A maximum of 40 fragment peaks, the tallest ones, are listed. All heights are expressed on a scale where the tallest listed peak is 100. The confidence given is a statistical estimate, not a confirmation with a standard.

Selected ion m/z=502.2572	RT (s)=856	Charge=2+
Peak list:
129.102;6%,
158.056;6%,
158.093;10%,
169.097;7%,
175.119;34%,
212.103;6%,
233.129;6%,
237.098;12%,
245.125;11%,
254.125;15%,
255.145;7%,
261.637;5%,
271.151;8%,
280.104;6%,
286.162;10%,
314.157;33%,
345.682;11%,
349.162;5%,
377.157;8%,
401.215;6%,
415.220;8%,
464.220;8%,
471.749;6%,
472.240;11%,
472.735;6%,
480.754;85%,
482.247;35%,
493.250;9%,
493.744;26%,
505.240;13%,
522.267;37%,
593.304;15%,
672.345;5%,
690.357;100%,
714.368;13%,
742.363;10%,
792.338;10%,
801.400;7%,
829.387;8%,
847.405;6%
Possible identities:
1) [Carbamyl]-NRPAPYSR - 0.99
Modifications: carbamylation on the N-terminus
Elemental formula: C42H66N16O13
Theoretical neutral mass: 1002.4995 Da
Mass error: +0.3 ppm
Bond coverage: 6 of 7
Source protein: THO complex subunit 4 (ALYREF, Q86V81)
Taxon: Homo sapiens
Observed mass: 1002.500 Da
Order not shown by the fragments: P5-Y6
Explained peaks:
- y6, 690.357
- y4, 522.267
- b4, 482.247
- y1, 175.119
- b2, 314.157
- prec-NH3(2+), 493.744
- y5, 593.304
- y4-NH3, 505.240
- a6, 714.368
- y6(2+), 345.682
- y2-NH3, 245.125
- y1-NH3, 158.093
- b6, 742.363
- a2, 286.162
- prec-H2O(2+), 493.250
- y7-NH3(2+), 415.220
- b7, 829.387
- a7, 801.400
- internal PA, 169.097
- b1, 158.056
- y4(2+), 261.637
- y6-H2O, 672.345

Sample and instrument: Species of origin: Homo sapiens. Conditions of this sample: clinical group: histologically normal; time: adult; material: CD4+ T cells; extract: basic reversed-phase peptide fractionation; method: basic reversed-phase fractionation, LTQ Orbitrap Elite; fraction: 05. Protein digestion was performed with trypsin. Fragmentation technique: HCD.